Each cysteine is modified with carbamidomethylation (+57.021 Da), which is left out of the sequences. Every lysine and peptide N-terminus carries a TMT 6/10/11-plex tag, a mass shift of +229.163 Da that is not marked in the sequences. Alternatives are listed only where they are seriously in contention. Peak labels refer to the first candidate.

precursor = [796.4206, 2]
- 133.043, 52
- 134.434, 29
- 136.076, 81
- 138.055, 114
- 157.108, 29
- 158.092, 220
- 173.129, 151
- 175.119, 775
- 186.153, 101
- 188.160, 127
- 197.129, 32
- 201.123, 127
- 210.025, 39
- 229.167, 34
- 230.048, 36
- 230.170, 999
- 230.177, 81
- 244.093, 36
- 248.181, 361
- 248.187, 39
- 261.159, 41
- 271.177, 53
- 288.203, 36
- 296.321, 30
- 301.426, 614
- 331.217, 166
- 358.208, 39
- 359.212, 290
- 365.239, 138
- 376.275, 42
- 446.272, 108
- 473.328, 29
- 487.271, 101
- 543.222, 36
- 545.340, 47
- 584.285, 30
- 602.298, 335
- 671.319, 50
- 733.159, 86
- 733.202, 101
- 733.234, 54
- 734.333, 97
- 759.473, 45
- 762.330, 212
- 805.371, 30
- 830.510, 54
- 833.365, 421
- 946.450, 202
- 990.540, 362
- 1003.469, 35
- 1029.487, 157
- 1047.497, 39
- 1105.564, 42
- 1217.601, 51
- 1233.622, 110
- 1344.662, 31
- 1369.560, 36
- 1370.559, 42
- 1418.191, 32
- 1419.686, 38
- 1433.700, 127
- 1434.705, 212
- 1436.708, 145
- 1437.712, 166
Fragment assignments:
| m/z | ion |
|---|---|
| 175.119 | y1 |
| 288.203 | y2 |
| 446.272 | y4 |
| 545.340 | y5 |
| 759.473 | y7 |
| 830.510 | y8 |
| 990.540 | y9 |
| 1105.564 | y10 |
| 1233.622 | y11 |
| 359.212 | b1 |
| 487.271 | b2 |
| 602.298 | b3 |
| 762.330 | b4 |
| 833.365 | b5 |
| 946.450 | b6 |
| 1047.497 | b7 |
| 1217.601 | b9 |
| 157.108 | y1-H2O |
| 158.092 | y1-NH3 |
| 271.177 | y2-NH3 |
| 358.208 | y3-NH3 |
| 584.285 | b3-H2O |
| 1029.487 | b7-H2O |
| 331.217 | a1 |
| 734.333 | a4 |
| 805.371 | a5 |
| 173.129 | int(TV-CO) |
| 201.123 | int(TV) |
| 244.093 | int(QD) |
| 133.043 | immonium C(cam) |
| 230.170 | cleaved tag |
Best hit: EQDCALTVASLR (0.99)
Chemical formula: C63[13C]4H115N18[15N]O23S; Theoretical neutral mass: 1590.8238 Da; Mass error: +1.8 ppm; Share of listed intensity explained: 63%; Bonds covered: 11 of 11; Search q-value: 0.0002; From protein: Deubiquitinase OTUD6B (Otud6b, Q8K2H2); Protein's organism: Mus musculus; Precursor neutral mass: 1590.827 Da

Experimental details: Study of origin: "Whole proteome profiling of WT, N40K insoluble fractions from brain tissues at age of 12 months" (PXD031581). Sample: Mus musculus. Hippocampus extracted with RIPA; insoluble pellet in 8 M urea/2% SDS, in-gel digestion, TMT labeling, basic pH RP-HPLC into 80 fractions, 2.5 h C18 nanoLC gradient, Q Exactive HF data-dependent MS/MS. Sample details: run type: fraction series; material: hippocampus; time: 12 months of age; extract: RIPA-insoluble fraction (8 M urea, 2% SDS); tmt mix: wild type and N40K transgenic; fraction: 28. Proteins were proteolysed with trypsin. The instrument was Q Exactive HF, and the fragmentation method was HCD.